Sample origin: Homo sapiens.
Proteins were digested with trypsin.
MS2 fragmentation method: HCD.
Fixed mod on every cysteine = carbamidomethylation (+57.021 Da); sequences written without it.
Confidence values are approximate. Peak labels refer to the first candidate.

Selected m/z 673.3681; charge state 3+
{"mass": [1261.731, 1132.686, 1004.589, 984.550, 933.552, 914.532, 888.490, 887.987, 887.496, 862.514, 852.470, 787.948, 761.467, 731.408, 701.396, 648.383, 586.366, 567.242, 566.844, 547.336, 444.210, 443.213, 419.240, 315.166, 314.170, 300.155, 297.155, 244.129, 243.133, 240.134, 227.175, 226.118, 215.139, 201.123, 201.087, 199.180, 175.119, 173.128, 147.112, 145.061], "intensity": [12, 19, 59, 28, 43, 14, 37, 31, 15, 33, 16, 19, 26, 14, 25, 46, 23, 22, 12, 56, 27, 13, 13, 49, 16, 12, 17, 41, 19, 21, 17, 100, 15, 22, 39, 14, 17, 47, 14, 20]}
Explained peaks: 145.061 = b1, 147.112 = y1, 201.087 = internal-AE, 215.139 = internal-TI, 226.118 = b2-H2O, 243.133 = internal-EL, 244.129 = b2, 297.155 = b3-H2O, 300.155 = internal-VAE, 314.170 = internal-AEL, 315.166 = b3, 443.213 = internal-AELE, 444.210 = b4, 547.336 = y4, 566.844 = y10 2+, 648.383 = y5, 731.408 = y13 2+, 761.467 = y6, 787.948 = y14 2+, 852.470 = y15 2+, 862.514 = y7, 887.987 = y16 2+, 888.490 = y16 2+ iso1, 933.552 = y8, 1004.589 = y9, 1132.686 = y10, 1261.731 = y11
Interpretation: (+43.01)-TVAELEAEKAATITPFRK
Reliability: near certain
Mods: carbamylation on the N-terminus | Formula: C89H148N24O29 | Theoretical neutral mass: 2017.0844 Da | Bond coverage: 14 of 17 | Neutral mass: 2017.082 Da